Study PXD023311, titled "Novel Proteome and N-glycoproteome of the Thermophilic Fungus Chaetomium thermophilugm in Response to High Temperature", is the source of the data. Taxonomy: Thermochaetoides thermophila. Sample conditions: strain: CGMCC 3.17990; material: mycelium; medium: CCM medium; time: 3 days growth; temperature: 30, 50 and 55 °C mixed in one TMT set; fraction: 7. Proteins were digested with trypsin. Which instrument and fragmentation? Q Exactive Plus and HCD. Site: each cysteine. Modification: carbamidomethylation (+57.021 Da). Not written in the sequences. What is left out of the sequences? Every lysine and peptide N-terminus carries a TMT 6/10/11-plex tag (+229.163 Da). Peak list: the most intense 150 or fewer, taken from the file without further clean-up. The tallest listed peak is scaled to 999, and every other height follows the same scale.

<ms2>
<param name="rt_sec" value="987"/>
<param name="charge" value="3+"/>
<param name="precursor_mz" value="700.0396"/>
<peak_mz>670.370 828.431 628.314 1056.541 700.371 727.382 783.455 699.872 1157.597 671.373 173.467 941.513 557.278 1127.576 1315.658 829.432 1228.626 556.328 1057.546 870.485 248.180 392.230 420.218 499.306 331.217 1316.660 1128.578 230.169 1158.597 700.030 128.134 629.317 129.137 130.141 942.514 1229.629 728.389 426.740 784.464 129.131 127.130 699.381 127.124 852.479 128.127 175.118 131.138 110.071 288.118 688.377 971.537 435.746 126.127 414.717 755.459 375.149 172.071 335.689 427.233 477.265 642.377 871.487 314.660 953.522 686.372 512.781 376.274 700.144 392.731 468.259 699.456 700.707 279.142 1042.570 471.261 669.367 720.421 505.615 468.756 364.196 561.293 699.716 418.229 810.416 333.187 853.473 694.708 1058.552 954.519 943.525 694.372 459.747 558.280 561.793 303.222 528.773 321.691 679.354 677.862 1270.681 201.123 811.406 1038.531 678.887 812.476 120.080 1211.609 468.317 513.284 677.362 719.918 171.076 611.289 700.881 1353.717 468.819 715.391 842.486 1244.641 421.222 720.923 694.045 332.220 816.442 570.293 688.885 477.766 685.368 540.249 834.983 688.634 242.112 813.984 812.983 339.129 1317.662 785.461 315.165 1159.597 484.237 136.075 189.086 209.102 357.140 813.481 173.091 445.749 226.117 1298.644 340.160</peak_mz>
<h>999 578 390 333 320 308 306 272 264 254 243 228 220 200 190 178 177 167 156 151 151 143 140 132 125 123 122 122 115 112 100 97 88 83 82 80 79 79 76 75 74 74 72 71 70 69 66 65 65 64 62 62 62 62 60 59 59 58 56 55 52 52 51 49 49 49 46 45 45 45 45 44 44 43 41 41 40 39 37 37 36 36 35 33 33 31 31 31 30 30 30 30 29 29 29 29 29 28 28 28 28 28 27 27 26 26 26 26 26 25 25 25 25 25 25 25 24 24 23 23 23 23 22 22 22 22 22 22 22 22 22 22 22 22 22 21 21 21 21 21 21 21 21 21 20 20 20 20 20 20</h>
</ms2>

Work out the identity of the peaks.
| m/z | ion |
|---|---|
| 175.118 | y_1 +R |
| 333.187 | y_3 +AS |
| 420.218 | y_4 +S |
| 557.278 | y_5 +H |
| 279.142 | y_5^2 |
| 628.314 | y_6 +A |
| 314.660 | y_6^2 |
| 727.382 | y_7 +V |
| 364.196 | y_7^2 |
| 828.431 | y_8 +T |
| 414.717 | y_8^2 |
| 941.513 | y_9 +L |
| 471.261 | y_9^2 |
| 1056.541 | y_10 +N[Deamidated] |
| 528.773 | y_10^2 |
| 1127.576 | y_11 +A |
| 1228.626 | y_12 +T |
| 1315.658 | y_13 +S |
| 331.217 | b_1 +T |
| 499.306 | b_3 +PA |
| 556.328 | b_4 +G |
| 670.370 | b_5 +N |
| 783.455 | b_6 +I |
| 870.485 | b_7 +S |
| 971.537 | b_8 +T |
| 1042.570 | b_9 +A |
| 1157.597 | b_10 +N[Deamidated] |
| 1270.681 | b_11 +L |
| 540.249 | y_5-17 |
| 611.289 | y_6-17 |
| 810.416 | y_8-18 |
| 811.406 | y_8-17 |
| 1038.531 | y_10-18 |
| 852.479 | b_7-18 |
| 953.522 | b_8-18 |
| 1353.717 | b_12-18 |
| 303.222 | a_1 |
| 642.377 | a_5 |
| 755.459 | a_6 |
| 842.486 | a_7 |
| 171.076 | internal-ST-18 |
| 172.071 | internal-GN |
| 173.091 | internal-TA |
| 189.086 | internal-ST |
| 201.123 | internal-IS |
| 209.102 | internal-AH |
| 226.117 | internal-PAG |
| 288.118 | internal-TAN[Deamidated] |
| 315.165 | internal-NIS |
| 340.160 | internal-PAGN |
| 375.149 | internal-STAN[Deamidated] |
| 110.071 | immonium H |
| 230.169 | whole tag |
| 126.127 | reporter |
| 127.124 | reporter |
| 127.130 | reporter |
| 128.127 | reporter |
| 128.134 | reporter |
| 129.131 | reporter |
| 129.137 | reporter |
| 130.141 | reporter |
| 131.138 | reporter |
| 332.220 | b_1 iso1 |
| 421.222 | y_4 iso1 |
| 558.280 | y_5 iso1 |
| 629.317 | y_6 iso1 |
| 671.373 | b_5 iso1 |
| 728.389 | y_7 iso1 |
| 784.464 | b_6 iso1 |
| 785.461 | b_6 iso2 |
| 829.432 | y_8 iso1 |
| 871.487 | b_7 iso1 |
| 942.514 | y_9 iso1 |
| 943.525 | y_9 iso2 |
| 954.519 | b_8-18 iso1 |
| 1057.546 | y_10 iso1 |
| 1058.552 | y_10 iso2 |
| 1128.578 | y_11 iso1 |
| 1158.597 | b_10 iso1 |
| 1159.597 | b_10 iso2 |
| 1229.629 | y_12 iso1 |
| 1316.660 | y_13 iso1 |
| 1317.662 | y_13 iso2 |

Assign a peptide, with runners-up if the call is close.
TPAGNISTAN[Deamidated]LTVAHSASR, probability 0.99

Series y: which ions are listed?
y1, y3, y4, y5, y6, y7, y8, y9, y10, y11, y12 and y13.

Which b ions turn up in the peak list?
b1, b3, b4, b5, b6, b7, b8, b9, b10 and b11.

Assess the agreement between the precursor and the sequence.
The expected m/z is 700.0412, making the error -2.3 ppm.

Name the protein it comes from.
Inorganic pyrophosphatase (CTHT_0054290, G0SBP3, Chaetomium thermophilum), residues 333 to 351.